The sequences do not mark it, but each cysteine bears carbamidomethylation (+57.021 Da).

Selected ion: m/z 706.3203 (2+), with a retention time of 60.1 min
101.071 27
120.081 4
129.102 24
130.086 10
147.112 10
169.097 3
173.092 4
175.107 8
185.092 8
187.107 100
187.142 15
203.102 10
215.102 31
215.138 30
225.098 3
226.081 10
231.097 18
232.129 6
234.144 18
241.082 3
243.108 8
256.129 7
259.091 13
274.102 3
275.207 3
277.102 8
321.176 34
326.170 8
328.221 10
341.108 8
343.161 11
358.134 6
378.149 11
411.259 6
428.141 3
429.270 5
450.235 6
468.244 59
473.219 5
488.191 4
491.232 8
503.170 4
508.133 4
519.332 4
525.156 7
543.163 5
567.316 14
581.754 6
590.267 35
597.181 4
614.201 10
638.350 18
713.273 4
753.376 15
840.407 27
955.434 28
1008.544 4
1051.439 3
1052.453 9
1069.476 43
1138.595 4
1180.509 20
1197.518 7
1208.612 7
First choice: DVQNDSDAVFSSK 99%
PTMs: none
Elemental formula: C58H90N16O25
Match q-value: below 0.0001
Protein: Lipoprotein (BATR1942_21055, A0ABM5M4P2)
Organism: Bacillus atrophaeus
Observed mass: 1410.626 Da
Residues the ladder does not order: D1-V2
Peak assignments: y1 (147.112) | y2 (234.144) | y3 (321.176) | y4 (468.244) | y5 (567.316) | y6 (638.350) | y7 (753.376) | y8 (840.407) | y9 (955.434) | y10 (1069.476) | b2 (215.102) | b3 (343.161) | y1-H2O (129.102) | y1-NH3 (130.086) | y4-H2O (450.235) | y10-NH3 (1052.453) | y11-NH3 (1180.509) | y11-H2O++ (590.267) | a2 (187.107) | internal QN (243.108) | internal SDA (274.102) | internal QND (358.134) | Q immonium (101.071) | F immonium (120.081)

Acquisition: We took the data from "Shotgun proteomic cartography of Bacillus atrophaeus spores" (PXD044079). The sample was sourced from Bacillus atrophaeus ATCC 9372. The sample: strain: ATCC 9372; material: spores; extract: SDS-PAGE single band, trypsin digest. Digest: trypsin. Spectrometer: Q Exactive HF.